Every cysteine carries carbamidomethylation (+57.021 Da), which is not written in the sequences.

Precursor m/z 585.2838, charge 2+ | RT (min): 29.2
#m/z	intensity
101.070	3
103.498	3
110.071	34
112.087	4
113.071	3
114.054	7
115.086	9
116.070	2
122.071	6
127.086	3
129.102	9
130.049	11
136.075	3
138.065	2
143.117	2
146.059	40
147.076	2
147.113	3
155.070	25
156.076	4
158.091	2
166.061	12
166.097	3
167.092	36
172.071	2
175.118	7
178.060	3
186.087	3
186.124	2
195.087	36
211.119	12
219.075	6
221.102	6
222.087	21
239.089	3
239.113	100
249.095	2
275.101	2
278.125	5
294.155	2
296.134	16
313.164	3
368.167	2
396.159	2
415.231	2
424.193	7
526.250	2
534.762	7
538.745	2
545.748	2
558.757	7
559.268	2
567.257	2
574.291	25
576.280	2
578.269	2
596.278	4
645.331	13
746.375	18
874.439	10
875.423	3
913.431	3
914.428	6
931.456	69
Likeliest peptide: THGQTAPSTGGR (confidence 0.99)
Theoretical neutral mass: 1168.5585 Da
Mass error: -4.7 ppm
Matched intensity: 66%
Cleavages seen: 7 of 11
Protein match: Filaggrin (FLG, P20930)
Residues: 1454-1465
Protein's organism: Homo sapiens
Neutral mass: 1168.553 Da
Termini: one end was not made by the enzyme
Residues whose order the peaks leave open: P7-G11
Peak identities: 175.118 is y1, 574.291 is y6, 645.331 is y7, 746.375 is y8, 874.439 is y9, 931.456 is y10, 534.762 is y11 2+, 239.113 is b2, 296.134 is b3, 424.193 is b4, 596.278 is b6, 158.091 is y1-NH3, 914.428 is y10-NH3, 526.250 is y11-NH3 2+, 221.102 is b2-H2O, 278.125 is b3-H2O, 578.269 is b6-H2O, 211.119 is a2, 576.280 is precursor-H2O 2+, 167.092 is internal HG-CO, 186.087 is internal GQ, 195.087 is internal HG, 101.070 is imm. Q, 110.071 is imm. H, 112.087 is imm. R-NH3

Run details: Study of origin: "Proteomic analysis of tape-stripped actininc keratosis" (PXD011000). Source organism: Homo sapiens. Conditions of this sample: material: tape-stripped skin stratum corneum; clinical group: normal skin. Digestion of the proteins employed trypsin. Spectra from Q Exactive, fragmentation method HCD.